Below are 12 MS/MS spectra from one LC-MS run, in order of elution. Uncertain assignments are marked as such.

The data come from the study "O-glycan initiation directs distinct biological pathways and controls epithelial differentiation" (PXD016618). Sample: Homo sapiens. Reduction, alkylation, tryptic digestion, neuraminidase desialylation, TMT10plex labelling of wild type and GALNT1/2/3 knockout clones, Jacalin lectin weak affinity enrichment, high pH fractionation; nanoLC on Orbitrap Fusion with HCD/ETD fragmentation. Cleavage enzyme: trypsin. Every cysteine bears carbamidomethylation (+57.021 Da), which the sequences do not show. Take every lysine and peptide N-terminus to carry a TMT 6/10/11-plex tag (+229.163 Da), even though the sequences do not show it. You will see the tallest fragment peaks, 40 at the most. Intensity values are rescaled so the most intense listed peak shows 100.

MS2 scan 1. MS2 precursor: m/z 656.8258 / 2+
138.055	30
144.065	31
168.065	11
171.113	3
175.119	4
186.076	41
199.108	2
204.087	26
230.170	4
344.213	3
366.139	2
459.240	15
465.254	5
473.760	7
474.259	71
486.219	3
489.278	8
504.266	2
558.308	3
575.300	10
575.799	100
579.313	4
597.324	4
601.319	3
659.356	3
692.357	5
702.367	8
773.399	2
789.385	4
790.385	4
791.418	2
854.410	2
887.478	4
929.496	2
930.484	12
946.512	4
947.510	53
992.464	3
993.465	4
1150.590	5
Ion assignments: 175.119 (y1 +R), 489.278 (y5), 344.213 (b1 +N), 459.240 (b2 +D), 558.308 (b3 +V), 659.356 (b4 +T), 773.399 (b6 +GG), 138.055 (HexNAc fragment), 144.065 (HexNAc fragment), 168.065 (HexNAc-2H2O), 186.076 (HexNAc-H2O), 204.087 (HexNAc), 366.139 (HexHexNAc), 474.259 (Y0²⁺), 575.799 (Y1²⁺), 947.510 (Y0), 1150.590 (Y1), 230.170 (cleaved tag)
Peptide call: NDVT[+365.1322]GGR - probable
PTMs: O-linked sugar of composition HexNAc1Hex1 on T4; Theoretical neutral mass: 1311.6357 Da; Precursor error: +1.0 ppm; Precursor neutral mass: 1311.637 Da; Residues whose order the peaks leave open: none

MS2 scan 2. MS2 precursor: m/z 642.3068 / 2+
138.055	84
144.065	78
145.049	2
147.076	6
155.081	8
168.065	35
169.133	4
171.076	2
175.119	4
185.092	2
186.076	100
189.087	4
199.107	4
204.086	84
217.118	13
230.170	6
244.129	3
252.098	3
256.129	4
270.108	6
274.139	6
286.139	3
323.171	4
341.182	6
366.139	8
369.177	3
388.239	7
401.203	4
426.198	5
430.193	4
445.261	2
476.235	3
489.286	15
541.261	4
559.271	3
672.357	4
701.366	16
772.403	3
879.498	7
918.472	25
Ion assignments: 147.076 (y1 +Q), 430.193 (y4 +PDA), 388.239 (b2 +SA), 489.286 (b3 +T), 701.366 (b5 +PD), 772.403 (b6 +A), 138.055 (HexNAc fragment), 144.065 (HexNAc fragment), 168.065 (HexNAc-2H2O), 186.076 (HexNAc-H2O), 204.086 (HexNAc), 366.139 (HexHexNAc), 918.472 (Y0), 199.107 (internal-TP), 230.170 (cleaved tag)
Peptide call: SATPDAQ with O-linked sugar of composition HexNAc1Hex1 (+365.132 Da); the site is not settled - probable
Precursor neutral mass: 1282.599 Da

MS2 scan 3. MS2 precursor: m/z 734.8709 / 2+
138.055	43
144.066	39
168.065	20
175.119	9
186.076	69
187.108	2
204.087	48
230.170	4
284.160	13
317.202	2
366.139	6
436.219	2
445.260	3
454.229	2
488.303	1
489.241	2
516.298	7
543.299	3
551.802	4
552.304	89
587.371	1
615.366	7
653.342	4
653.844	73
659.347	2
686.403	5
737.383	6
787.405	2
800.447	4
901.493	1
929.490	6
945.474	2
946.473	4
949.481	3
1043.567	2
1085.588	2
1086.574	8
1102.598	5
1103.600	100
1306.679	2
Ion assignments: 175.119 (y1 +R), 489.241 (y4 +ANE), 659.347 (y6 +AV), 787.405 (y7 +Q), 317.202 (b1 +S), 445.260 (b2 +Q), 516.298 (b3 +A), 615.366 (b4 +V), 686.403 (b5 +A), 800.447 (b6 +N), 929.490 (b7 +E), 488.303 (a3), 587.371 (a4), 901.493 (a7), 138.055 (HexNAc fragment), 144.066 (HexNAc fragment), 168.065 (HexNAc-2H2O), 186.076 (HexNAc-H2O), 204.087 (HexNAc), 366.139 (HexHexNAc), 552.304 (Y0²⁺), 653.844 (Y1²⁺), 1103.600 (Y0), 1306.679 (Y1), 230.170 (cleaved tag)
Peptide call: S[+365.1322]QAVANER - probable
PTMs: O-linked sugar of composition HexNAc1Hex1 on S1; Theoretical neutral mass: 1467.7256 Da; Precursor error: +1.1 ppm; Precursor neutral mass: 1467.727 Da; Residues whose order the peaks leave open: none

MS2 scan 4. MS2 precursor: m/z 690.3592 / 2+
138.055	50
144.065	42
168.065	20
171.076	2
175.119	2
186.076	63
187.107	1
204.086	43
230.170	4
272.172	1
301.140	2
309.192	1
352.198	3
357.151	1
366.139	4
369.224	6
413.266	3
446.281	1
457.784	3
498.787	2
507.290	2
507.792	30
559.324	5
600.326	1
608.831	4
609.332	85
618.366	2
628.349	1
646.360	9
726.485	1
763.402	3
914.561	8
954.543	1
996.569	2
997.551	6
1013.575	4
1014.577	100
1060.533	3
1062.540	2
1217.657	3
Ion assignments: 175.119 (y1 +R), 272.172 (y2 +P), 369.224 (y3 +P), 646.360 (b4), 352.198 (y3-NH3), 628.349 (b4-H2O), 618.366 (a4), 138.055 (HexNAc fragment), 144.065 (HexNAc fragment), 168.065 (HexNAc-2H2O), 186.076 (HexNAc-H2O), 204.086 (HexNAc), 366.139 (HexHexNAc), 507.792 (Y0²⁺), 609.332 (Y1²⁺), 1014.577 (Y0), 1217.657 (Y1), 187.107 (internal-SV), 230.170 (cleaved tag)
Peptide call: TSVEPPR, carrying O-linked sugar of composition HexNAc1Hex1 (+365.132 Da) at an undetermined site - probable
Precursor neutral mass: 1378.704 Da

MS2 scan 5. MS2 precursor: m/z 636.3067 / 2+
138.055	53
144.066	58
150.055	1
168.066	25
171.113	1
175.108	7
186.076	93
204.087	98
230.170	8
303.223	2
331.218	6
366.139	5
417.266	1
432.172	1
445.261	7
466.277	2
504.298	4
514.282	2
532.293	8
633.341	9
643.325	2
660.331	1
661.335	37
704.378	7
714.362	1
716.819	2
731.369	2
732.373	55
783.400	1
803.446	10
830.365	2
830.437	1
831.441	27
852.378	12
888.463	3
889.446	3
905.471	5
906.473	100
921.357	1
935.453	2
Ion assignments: 175.108 (y2 +VG), 331.218 (b1 +T), 445.261 (b2 +N), 532.293 (b3 +S), 661.335 (b4 +E), 732.373 (b5 +A), 831.441 (b6 +V), 514.282 (b3-H2O), 643.325 (b4-H2O), 714.362 (b5-H2O), 303.223 (a1), 417.266 (a2), 504.298 (a3), 633.341 (a4), 704.378 (a5), 803.446 (a6), 138.055 (HexNAc fragment), 144.066 (HexNAc fragment), 168.066 (HexNAc-2H2O), 186.076 (HexNAc-H2O), 204.087 (HexNAc), 366.139 (HexHexNAc), 906.473 (Y0), 171.113 (internal-AV), 230.170 (cleaved tag)
Peptide call: TNSEAVG with O-linked sugar of composition HexNAc1Hex1 (+365.132 Da); the site is not settled - probable
Precursor neutral mass: 1270.599 Da

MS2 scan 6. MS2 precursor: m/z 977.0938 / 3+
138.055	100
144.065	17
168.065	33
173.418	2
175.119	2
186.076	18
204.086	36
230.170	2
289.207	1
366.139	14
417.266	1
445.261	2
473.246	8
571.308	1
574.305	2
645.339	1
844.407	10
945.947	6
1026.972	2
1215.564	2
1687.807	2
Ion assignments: 175.119 (y1 +R), 473.246 (y4 +SPN), 445.261 (b3 +SGA), 574.305 (b4 +E), 645.339 (b5 +A), 1215.564 (b10), 289.207 (a1), 417.266 (a3), 138.055 (HexNAc fragment), 144.065 (HexNAc fragment), 168.065 (HexNAc-2H2O), 186.076 (HexNAc-H2O), 204.086 (HexNAc), 366.139 (HexHexNAc), 844.407 (Y0²⁺), 945.947 (Y1²⁺), 1687.807 (Y0), 230.170 (cleaved tag)
Peptide call: SGAEAQTPEDSPNR carrying about 1241 Da of N-glycan of unsettled composition - probable
Precursor neutral mass: 2928.260 Da

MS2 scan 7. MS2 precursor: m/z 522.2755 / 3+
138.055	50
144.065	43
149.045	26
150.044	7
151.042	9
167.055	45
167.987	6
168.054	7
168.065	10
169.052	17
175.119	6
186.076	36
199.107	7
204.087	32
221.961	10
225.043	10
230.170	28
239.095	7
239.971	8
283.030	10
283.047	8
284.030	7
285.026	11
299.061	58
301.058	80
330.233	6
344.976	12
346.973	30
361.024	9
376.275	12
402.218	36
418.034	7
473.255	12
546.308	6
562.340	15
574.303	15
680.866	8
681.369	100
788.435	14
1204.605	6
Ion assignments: 376.275 (y1 +K), 562.340 (y3 +GE), 788.435 (y5 +PE), 402.218 (b2 +GD), 473.255 (b3 +A), 574.303 (b4 +T), 546.308 (a4), 138.055 (HexNAc fragment), 144.065 (HexNAc fragment), 168.065 (HexNAc-2H2O), 186.076 (HexNAc-H2O), 204.087 (HexNAc), 681.369 (Y0²⁺), 199.107 (internal-TP), 230.170 (cleaved tag)
Peptide call: GDAT[+203.0794]PEGEK - probable
PTMs: O-linked sugar of composition HexNAc1 on T4; Theoretical neutral mass: 1563.8034 Da; Precursor error: +0.8 ppm; Precursor neutral mass: 1563.805 Da; Residues whose order the peaks leave open: G1-D2, P5-E6, G7-E8

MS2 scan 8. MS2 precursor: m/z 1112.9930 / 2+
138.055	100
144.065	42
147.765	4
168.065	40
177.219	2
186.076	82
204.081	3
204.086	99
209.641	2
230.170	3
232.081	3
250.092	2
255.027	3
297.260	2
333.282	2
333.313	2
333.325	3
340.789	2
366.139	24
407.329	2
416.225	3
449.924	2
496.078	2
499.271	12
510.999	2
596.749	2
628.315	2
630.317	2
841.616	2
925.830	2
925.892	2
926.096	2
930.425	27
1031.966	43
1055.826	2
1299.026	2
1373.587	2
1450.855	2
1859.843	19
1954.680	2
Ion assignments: none
Peptide call: unidentified
Precursor neutral mass: 2223.971 Da

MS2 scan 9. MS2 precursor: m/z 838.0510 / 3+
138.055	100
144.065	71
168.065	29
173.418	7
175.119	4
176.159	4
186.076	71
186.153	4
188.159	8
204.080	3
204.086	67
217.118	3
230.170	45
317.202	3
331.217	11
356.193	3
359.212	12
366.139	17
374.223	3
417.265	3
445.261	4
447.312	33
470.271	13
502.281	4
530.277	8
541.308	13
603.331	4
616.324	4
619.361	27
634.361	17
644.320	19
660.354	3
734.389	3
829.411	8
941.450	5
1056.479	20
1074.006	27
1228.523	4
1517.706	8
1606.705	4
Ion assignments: 175.119 (y1 +R), 470.271 (y4 +PPT), 541.308 (y5 +A), 317.202 (b1 +S), 374.223 (b2 +G), 445.261 (b3 +A), 603.331 (b5 +AS), 660.354 (b6 +G), 1606.705 (b16), 356.193 (y3-NH3), 417.265 (a3), 138.055 (HexNAc fragment), 144.065 (HexNAc fragment), 168.065 (HexNAc-2H2O), 186.076 (HexNAc-H2O), 204.086 (HexNAc), 366.139 (HexHexNAc), 1074.006 (Y0²⁺), 230.170 (cleaved tag)
Peptide call: SGAASGEASEGAEASDAPPTR with O-linked sugar of composition HexNAc1Hex1 (+365.132 Da); the site is not settled - probable
Precursor neutral mass: 2511.131 Da

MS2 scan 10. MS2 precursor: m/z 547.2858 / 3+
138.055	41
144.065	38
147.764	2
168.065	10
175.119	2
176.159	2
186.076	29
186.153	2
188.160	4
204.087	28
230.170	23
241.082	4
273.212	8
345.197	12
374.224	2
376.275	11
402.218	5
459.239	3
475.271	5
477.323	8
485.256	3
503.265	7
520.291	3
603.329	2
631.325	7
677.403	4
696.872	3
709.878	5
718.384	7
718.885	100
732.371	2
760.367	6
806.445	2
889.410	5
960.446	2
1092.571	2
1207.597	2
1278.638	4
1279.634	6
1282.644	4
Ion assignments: 376.275 (y1 +K), 477.323 (y2 +T), 677.403 (y4 +EA), 806.445 (y5 +E), 1092.571 (y8 +GTQ), 345.197 (b1 +D), 402.218 (b2 +G), 503.265 (b3 +T), 631.325 (b4 +Q), 760.367 (b5 +E), 889.410 (b6 +E), 960.446 (b7 +A), 459.239 (y6-NH3²⁺), 485.256 (b3-H2O), 374.224 (a2), 475.271 (a3), 603.329 (a4), 732.371 (a5), 138.055 (HexNAc fragment), 144.065 (HexNAc fragment), 168.065 (HexNAc-2H2O), 186.076 (HexNAc-H2O), 204.087 (HexNAc), 718.885 (Y0²⁺), 230.170 (cleaved tag)
Peptide call: DGTQEEATK + O-linked sugar of composition HexNAc1 (+203.079 Da) (site open) - probable
Precursor neutral mass: 1638.836 Da

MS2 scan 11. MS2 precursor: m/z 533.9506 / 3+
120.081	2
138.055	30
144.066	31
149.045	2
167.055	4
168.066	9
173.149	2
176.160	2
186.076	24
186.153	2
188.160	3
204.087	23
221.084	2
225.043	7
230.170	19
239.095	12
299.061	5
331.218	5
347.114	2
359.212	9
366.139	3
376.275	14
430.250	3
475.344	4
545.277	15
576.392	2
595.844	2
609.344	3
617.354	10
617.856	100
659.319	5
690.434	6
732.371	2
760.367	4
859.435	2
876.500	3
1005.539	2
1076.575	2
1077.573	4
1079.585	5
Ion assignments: 376.275 (y1 +K), 475.344 (y2 +V), 576.392 (y3 +T), 690.434 (y4 +N), 876.500 (y6 +AD), 359.212 (b1 +E), 430.250 (b2 +A), 545.277 (b3 +D), 659.319 (b4 +N), 760.367 (b5 +T), 859.435 (b6 +V), 331.218 (a1), 732.371 (a5), 138.055 (HexNAc fragment), 144.066 (HexNAc fragment), 168.066 (HexNAc-2H2O), 186.076 (HexNAc-H2O), 204.087 (HexNAc), 366.139 (HexHexNAc), 617.856 (Y0²⁺), 230.170 (cleaved tag)
Peptide call: EADNT[+365.1322]VK - probable
PTMs: O-linked sugar of composition HexNAc1Hex1 on T5; Theoretical neutral mass: 1598.8293 Da; Precursor error: +0.4 ppm; Precursor neutral mass: 1598.830 Da; Residues whose order the peaks leave open: none

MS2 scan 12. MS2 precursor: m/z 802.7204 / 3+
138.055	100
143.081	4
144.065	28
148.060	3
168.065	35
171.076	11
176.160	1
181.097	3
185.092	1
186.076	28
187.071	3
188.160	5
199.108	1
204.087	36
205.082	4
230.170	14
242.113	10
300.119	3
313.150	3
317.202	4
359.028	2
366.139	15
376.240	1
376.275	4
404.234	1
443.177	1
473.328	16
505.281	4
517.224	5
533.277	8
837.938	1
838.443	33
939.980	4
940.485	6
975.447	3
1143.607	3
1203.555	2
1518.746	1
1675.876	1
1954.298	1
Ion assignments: 376.275 (y1 +K), 473.328 (y2 +P), 1143.607 (y8), 317.202 (b1 +S), 404.234 (b2 +S), 533.277 (b3 +E), 975.447 (b7), 1203.555 (b9 +VE), 376.240 (a2), 505.281 (a3), 138.055 (HexNAc fragment), 144.065 (HexNAc fragment), 168.065 (HexNAc-2H2O), 186.076 (HexNAc-H2O), 204.087 (HexNAc), 366.139 (HexHexNAc), 838.443 (Y0²⁺), 939.980 (Y1²⁺), 1675.876 (Y0), 181.097 (internal-PT-H2O), 199.108 (internal-PT), 443.177 (internal-PTED), 230.170 (cleaved tag), 940.485 (Y1²⁺ 13C)
Peptide call: SSEPTEDVEPK, carrying O-linked sugar of composition HexNAc2Hex2 (+730.264 Da) at an undetermined site - probable
Precursor neutral mass: 2405.139 Da